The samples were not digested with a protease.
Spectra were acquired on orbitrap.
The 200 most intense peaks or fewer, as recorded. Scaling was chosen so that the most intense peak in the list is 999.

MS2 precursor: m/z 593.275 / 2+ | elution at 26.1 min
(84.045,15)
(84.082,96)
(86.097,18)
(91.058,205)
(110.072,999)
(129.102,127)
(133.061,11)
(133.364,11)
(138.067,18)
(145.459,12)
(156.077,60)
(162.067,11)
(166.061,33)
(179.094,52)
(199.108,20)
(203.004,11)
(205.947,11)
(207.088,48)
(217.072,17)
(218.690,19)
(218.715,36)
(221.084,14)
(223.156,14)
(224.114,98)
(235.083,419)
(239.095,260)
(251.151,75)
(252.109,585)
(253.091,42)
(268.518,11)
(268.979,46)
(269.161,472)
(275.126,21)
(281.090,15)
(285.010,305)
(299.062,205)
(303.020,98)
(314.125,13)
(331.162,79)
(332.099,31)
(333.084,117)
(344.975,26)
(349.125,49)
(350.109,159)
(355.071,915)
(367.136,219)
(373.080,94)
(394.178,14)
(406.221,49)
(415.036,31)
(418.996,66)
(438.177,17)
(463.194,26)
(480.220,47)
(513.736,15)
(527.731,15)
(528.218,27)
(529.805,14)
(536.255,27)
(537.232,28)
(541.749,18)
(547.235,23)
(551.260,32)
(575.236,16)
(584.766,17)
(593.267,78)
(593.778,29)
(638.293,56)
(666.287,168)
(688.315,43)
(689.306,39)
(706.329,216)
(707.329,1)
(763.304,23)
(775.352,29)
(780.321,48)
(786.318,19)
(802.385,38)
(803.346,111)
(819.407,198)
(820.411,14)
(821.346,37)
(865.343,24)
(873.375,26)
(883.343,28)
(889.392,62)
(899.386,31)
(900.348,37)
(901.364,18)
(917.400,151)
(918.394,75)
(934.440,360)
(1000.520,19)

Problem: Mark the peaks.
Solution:
Imm-H: 110.07
b_2: 252.11
y_2: 269.16
b_2-NH3: 235.08
y_8: 934.44
b_3: 367.14
y_6: 706.33
y_7: 819.41
b_6: 666.29
b_3-NH3: 350.11
b_8: 917.40
a_2: 224.11
y_2-H2O: 251.15
a_8: 889.39
a_6: 638.29
b_3-H2O: 349.13
y_3: 406.22
b_7: 780.32
b_4: 480.22
y_6-H2O: 688.32
int(HD): 253.09
y_6-NH3: 689.31
y_7-NH3: 802.39
b_8-NH3: 900.35
b_8-H2O: 899.39
y_9^2: 536.26
b_4-NH3: 463.19
b_7-NH3: 763.30
int(HH): 275.13
Imm-L/I: 86.10
precursor-NH3^2: 584.77
int(GENH): 438.18
Imm-E-H2O: 84.05
b_9^2: 527.73
y_7 isotope: 820.41
y_6 isotope: 707.33

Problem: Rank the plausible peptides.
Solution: NHDLGENHHL (secure)

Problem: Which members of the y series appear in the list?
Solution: y2, y3, y6, y7, y8 and y9.